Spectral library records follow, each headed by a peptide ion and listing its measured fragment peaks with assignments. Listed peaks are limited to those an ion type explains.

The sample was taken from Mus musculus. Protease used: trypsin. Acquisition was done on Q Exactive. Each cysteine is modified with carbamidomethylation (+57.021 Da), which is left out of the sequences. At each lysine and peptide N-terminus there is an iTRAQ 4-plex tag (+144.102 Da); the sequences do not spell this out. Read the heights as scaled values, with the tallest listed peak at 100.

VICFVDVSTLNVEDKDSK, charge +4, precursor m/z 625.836
878.456,"100" [b_6]
517.293,"89" [b_3]
378.247,"84" [y_2]
664.362,"82" [b_4]
120.081,"59" [imm(F)]
611.830,"58" [y_8++]
383.239,"41" [y_4++]
762.413,"39" [y_11++]
668.372,"35" [y_9++]
357.262,"33" [b_2]
187.108,"31" [internal VS]
554.808,"27" [y_7++]
763.426,"27" [b_5]
291.215,"24" [y_1]
505.274,"24" [y_6++]
1009.542,"24" [y_6]
765.473,"22" [y_4]
718.896,"22" [y_10++]
215.103,"20" [internal VD]
145.108,"20" [intact tag]
244.178,"19" [b_1]
636.366,"19" [a_4]
440.752,"16" [y_5++]
880.505,"14" [y_5]
489.298,"14" [a_3]
187.144,"14" [internal TL-CO]
603.317,"13" [y_8-NH3++]
1222.653,"13" [y_8]
228.134,"12" [internal LN]
493.277,"11" [y_3]
388.232,"11" [internal DK]
1108.608,"11" [y_7]
186.124,"10" [internal NV-CO]
496.268,"9" [y_6-H2O++]
133.043,"8" [imm(C(cam))]
977.525,"8" [b_7]
753.903,"8" [y_11-NH3++]
632.298,"7" [internal EDKD]
991.533,"7" [y_6-H2O]
869.461,"7" [y_13++]
189.087,"7" [internal ST]
169.097,"6" [internal VS-H2O]
215.139,"6" [internal TL]
216.183,"6" [a_1]
522.201,"6" [internal CFVD]
171.076,"6" [internal ST-H2O]
811.947,"5" [y_12++]
1046.546,"5" [b_8-H2O]
753.405,"5" [y_11-H2O++]
416.214,"5" [internal STLN]
329.181,"5" [internal TLN]
503.258,"5" [internal DKD]
710.390,"5" [y_10-H2O++ isotope]
214.119,"4" [internal NV]
709.891,"4" [y_10-H2O++]
161.092,"4" [internal ST-CO]
362.170,"4" [internal FVD]
Match confidence: 99%

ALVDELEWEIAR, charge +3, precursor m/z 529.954
543.326,"100" [b_4]
672.369,"95" [b_5]
674.361,"86" [y_5]
488.283,"78" [y_4]
159.092,"74" [imm(W)]
175.119,"59" [y_1]
359.240,"44" [y_3]
428.299,"40" [b_3]
329.229,"38" [b_2]
803.410,"25" [y_6]
246.156,"23" [y_2]
102.055,"22" [imm(E)]
145.109,"19" [intact tag]
785.391,"16" [y_6-H2O]
229.129,"16" [y_2-NH3]
216.147,"16" [b_1]
914.497,"14" [b_7]
644.371,"13" [a_5]
188.151,"13" [a_1]
Match confidence: 99%

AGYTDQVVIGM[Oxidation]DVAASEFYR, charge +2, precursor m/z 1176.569
780.364,"100" [b_6]
652.307,"98" [b_5]
942.466,"56" [y_8]
408.236,"49" [a_3]
879.433,"46" [b_7]
1197.553,"46" [y_11-CH4SO]
436.231,"45" [b_3]
175.119,"26" [y_1]
1409.702,"26" [y_13-CH4SO]
1310.633,"23" [y_12-CH4SO]
978.500,"22" [b_8]
519.268,"21" [b_4-H2O]
752.369,"20" [a_6]
851.438,"19" [a_7]
216.146,"18" [b_1]
485.250,"17" [y_3]
273.168,"15" [b_2]
634.294,"14" [b_5-H2O]
843.397,"14" [y_7]
145.108,"13" [intact tag]
1057.489,"12" [y_9]
188.150,"12" [a_1]
537.279,"12" [b_4]
1508.764,"11" [y_14-CH4SO]
136.076,"10" [imm(Y)]
321.156,"10" [y_2-NH3]
772.362,"9" [y_6]
158.092,"8" [y_1-NH3]
244.093,"7" [internal DQ]
1636.831,"7" [y_15-CH4SO]
701.329,"7" [y_5]
762.357,"6" [b_6-H2O]
120.081,"6" [imm(F)]
338.182,"6" [y_2]
924.457,"5" [y_8-H2O]
614.292,"5" [y_4]
684.297,"5" [y_5-NH3]
509.285,"4" [a_4]
1091.589,"4" [b_9]
217.082,"3" [internal TD]
217.152,"3" [b_1 isotope]
159.075,"3" [internal AS]
Match confidence: 99%

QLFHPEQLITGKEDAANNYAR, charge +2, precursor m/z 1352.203
533.320,"100" [b_3]
273.167,"64" [b_1]
386.252,"62" [b_2]
779.379,"60" [y_7]
505.325,"45" [a_3]
642.383,"40" [a_4]
145.109,"30" [intact tag]
670.377,"22" [b_4]
355.161,"17" [internal PEQ]
175.119,"16" [y_1]
245.173,"12" [a_1]
110.071,"12" [imm(H)]
235.118,"11" [internal HP]
506.235,"9" [y_4-NH3]
523.263,"8" [y_4]
468.244,"8" [internal PEQL]
894.404,"8" [y_8]
358.256,"7" [a_2]
620.276,"6" [y_5-NH3]
708.339,"6" [y_6]
637.306,"6" [y_5]
227.102,"6" [internal PE]
409.218,"5" [y_3]
229.130,"5" [y_2-NH3]
242.149,"4" [internal QL]
229.093,"3" [internal NN]
136.076,"3" [imm(Y)]
Match confidence: 99%